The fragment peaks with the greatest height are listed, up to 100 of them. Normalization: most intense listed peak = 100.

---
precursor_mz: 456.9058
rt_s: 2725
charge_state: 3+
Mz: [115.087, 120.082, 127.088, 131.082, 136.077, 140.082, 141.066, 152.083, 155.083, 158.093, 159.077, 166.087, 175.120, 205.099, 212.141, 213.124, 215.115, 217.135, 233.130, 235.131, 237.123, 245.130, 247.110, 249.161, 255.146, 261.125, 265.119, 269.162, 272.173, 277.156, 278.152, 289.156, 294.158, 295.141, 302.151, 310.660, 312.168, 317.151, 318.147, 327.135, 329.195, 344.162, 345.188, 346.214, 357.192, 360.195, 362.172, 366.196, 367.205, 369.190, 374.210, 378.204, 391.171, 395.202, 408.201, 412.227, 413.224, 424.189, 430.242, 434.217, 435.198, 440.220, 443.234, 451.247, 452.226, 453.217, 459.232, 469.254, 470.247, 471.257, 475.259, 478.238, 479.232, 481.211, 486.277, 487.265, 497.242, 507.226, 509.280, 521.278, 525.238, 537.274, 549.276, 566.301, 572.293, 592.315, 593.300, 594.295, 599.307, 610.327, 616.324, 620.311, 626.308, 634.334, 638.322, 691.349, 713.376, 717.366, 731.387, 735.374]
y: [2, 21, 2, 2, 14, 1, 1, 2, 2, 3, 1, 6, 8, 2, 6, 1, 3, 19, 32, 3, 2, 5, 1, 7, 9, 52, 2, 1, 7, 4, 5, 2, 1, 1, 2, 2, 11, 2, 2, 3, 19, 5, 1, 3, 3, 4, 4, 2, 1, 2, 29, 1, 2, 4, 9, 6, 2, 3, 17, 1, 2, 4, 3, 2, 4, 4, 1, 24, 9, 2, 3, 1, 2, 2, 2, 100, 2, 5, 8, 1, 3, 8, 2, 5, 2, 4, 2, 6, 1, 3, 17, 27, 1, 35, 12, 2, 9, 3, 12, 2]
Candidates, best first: {"PYIYTPFGTGPR": "99%"}
PTMs: none
Bond coverage: 10 of 11
Source protein: Cytochrome P450 3A5 (CYP3A5, P20815)
Location: 428-439
Species: Homo sapiens
Neutral mass: 1367.696 Da
Residues whose order the peaks leave open: P1-Y2
Assignments: 120.082 = F immonium, 127.088 = internal GP-CO, 131.082 = internal GT-CO, 136.077 = Y immonium, 141.066 = internal GT-H2O, 155.083 = internal GP, 158.093 = y1-NH3, 159.077 = internal GT, 175.120 = y1, 205.099 = internal FG, 217.135 = internal PF-CO, 233.130 = a2, 235.131 = y5-H2O^2, 237.123 = internal YT-CO, 245.130 = internal PF, 247.110 = internal YT-H2O, 249.161 = internal YI-CO, 255.146 = y2-NH3, 261.125 = b2, 265.119 = internal YT, 272.173 = y2, 277.156 = internal YI, 302.151 = internal PFG, 312.168 = y3-NH3, 329.195 = y3, 344.162 = internal YTP-H2O, 346.214 = a3, 357.192 = y7-H2O^2, 360.195 = internal IYT-H2O, 362.172 = internal YTP, 366.196 = y7^2, 374.210 = b3, 378.204 = internal IYT, 430.242 = y4, 440.220 = internal YIY, 469.254 = y5-H2O, 475.259 = internal IYTP, 487.265 = y5, 509.280 = a4, 537.274 = b4, 610.327 = a5, 616.324 = y6-H2O, 620.311 = b5-H2O, 634.334 = y6, 638.322 = b5, 713.376 = y7-H2O, 717.366 = b6-H2O, 731.387 = y7, 735.374 = b6

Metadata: The biological material was derived from Homo sapiens. Fragmentation was done with HCD.